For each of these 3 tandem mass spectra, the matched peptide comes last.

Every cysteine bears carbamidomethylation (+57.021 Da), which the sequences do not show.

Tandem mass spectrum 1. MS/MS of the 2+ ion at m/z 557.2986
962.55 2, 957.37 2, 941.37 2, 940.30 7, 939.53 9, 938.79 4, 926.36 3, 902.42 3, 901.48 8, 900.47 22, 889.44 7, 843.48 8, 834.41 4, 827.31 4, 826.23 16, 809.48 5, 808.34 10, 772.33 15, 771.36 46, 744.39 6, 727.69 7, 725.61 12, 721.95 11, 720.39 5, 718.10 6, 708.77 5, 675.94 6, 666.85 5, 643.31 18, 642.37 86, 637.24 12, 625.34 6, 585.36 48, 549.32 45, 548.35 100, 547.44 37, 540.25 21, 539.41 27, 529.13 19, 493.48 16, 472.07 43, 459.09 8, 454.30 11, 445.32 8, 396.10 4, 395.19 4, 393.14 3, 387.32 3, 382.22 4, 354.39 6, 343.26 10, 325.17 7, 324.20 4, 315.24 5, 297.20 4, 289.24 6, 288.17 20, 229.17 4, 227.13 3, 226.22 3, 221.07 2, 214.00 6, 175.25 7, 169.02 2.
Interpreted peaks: y2 at 288.17; y4-H2O at 454.30; y4 at 472.07; b5 at 529.13; parent-H2O^2 at 548.35; y5 at 585.36; b6-NH3 at 625.34; b6 at 642.37; b6 isotope at 643.31; b8-H2O at 808.34; b8 at 826.23; b8 isotope at 827.31; b9 at 939.53
Shortlist:
1. DSTQPIPSIR	highly likely, 85%
Modifications: none
Molecular formula: C47H80N14O17
Explained intensity: 46%
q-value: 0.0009
Source protein: G protein-regulated inducer of neurite outgrowth 3 (gprin3.S, A0A1L8HME8)
Order not shown by the fragments: D1-P5, P7-S8

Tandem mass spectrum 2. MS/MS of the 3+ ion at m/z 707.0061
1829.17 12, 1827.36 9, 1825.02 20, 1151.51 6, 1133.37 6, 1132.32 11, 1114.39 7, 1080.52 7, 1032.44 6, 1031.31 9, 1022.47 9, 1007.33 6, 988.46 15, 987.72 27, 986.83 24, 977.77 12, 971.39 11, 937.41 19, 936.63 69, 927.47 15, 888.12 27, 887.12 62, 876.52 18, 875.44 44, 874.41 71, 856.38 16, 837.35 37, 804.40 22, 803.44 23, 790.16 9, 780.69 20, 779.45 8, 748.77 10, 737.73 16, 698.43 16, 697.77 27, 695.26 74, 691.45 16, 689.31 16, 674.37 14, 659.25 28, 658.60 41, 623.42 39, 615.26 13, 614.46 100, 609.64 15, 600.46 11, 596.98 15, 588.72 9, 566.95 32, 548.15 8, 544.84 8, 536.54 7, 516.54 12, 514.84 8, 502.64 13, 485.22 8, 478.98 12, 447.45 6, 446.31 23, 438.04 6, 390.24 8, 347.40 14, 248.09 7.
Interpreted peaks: y2 at 248.09; y3 at 347.40; y8^2 at 438.04; y4 at 446.31; y4 isotope at 447.45; y9-H2O^2 at 485.22; b9^2 at 516.54; y10^2 at 544.84; b10^2 at 566.95; b11-H2O^2 at 614.46; b11^2 at 623.42; b12^2 at 658.60; y6 at 674.37; y13^2 at 737.73; b14^2 at 780.69; y7 at 803.44; b15^2 at 837.35; y8-H2O at 856.38; y8 at 874.41; y8 isotope at 875.44; b16^2 at 887.12; b17-H2O^2 at 927.47; b17^2 at 936.63; b18^2 at 986.83; y9 at 987.72; y17^2 at 988.46; b9 at 1031.31; b9 isotope at 1032.44; b10-H2O at 1114.39; b10 at 1132.32; b10 isotope at 1133.37
Shortlist:
1. SGDEEQQEQTIAEDLVVTK	almost certain, 99%
Modifications: none
Molecular formula: C87H143N23O38
Explained intensity: 61%
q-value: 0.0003
Order not shown by the fragments: S1-G2, D3-Q6, Q7-Q9

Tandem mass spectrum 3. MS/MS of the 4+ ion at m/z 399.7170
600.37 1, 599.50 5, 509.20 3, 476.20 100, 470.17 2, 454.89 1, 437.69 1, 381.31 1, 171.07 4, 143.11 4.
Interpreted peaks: a2 at 143.11; b2 at 171.07; y12^3 at 476.20; y13^3 at 509.20; y10^2 at 599.50
Shortlist:
1. AVDLPHM(+15.99)DIEALKK	highly likely, 90%
Modifications: oxidation on M7
Molecular formula: C70H118N18O22S
Explained intensity: 95%
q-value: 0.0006
Order not shown by the fragments: D3-L4, P5-K14

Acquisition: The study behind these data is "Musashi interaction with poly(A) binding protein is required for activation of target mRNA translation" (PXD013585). The sample analysed here came from Xenopus laevis. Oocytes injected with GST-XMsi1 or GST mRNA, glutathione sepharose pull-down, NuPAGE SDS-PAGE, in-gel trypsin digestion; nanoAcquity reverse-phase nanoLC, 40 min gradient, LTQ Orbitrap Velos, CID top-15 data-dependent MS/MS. The peptides come from proteins digested with trypsin. Instrument of acquisition: LTQ Orbitrap Velos. Expect fragment mass errors of up to 0.5 m/z.